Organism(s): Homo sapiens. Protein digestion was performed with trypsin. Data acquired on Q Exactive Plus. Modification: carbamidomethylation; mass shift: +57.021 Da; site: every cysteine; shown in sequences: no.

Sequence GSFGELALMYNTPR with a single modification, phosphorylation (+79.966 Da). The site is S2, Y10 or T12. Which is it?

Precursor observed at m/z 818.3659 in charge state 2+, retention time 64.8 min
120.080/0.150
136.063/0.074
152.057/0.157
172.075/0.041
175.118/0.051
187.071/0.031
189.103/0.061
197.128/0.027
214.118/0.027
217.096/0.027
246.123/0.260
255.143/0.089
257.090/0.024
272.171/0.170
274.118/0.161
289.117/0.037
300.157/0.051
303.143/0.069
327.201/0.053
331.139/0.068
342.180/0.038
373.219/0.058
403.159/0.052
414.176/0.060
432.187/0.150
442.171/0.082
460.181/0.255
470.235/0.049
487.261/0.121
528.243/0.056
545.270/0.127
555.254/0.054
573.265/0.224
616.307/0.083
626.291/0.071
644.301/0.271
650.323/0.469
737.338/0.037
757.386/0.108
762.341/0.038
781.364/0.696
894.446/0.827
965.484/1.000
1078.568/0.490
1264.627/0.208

So it is S2: GS[Phospho]FGELALMYNTPR. It is S2, and not Y10, that fits y6 at 781.364, y7 at 894.446 and y8 at 965.484. Modification at S2 explains y6 at 781.364, y7 at 894.446 and y8 at 965.484; modification at T12 does not.

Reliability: almost certain, 99%
Assigned peaks:
965.484	y8
894.446	y7
781.364	y6
1078.568	y9
650.323	y5
644.301	b7-H3PO4
460.181	b5-H3PO4
573.265	b6-H3PO4
1264.627	y11
272.171	y2
274.118	b3-H3PO4
120.080	Imm-F
487.261	y4
757.386	b8-H3PO4
255.143	y2-NH3
331.139	b4-H3PO4
373.219	y3
175.118	y1
300.157	int. GEL
470.235	y4-NH3
187.071	int. GE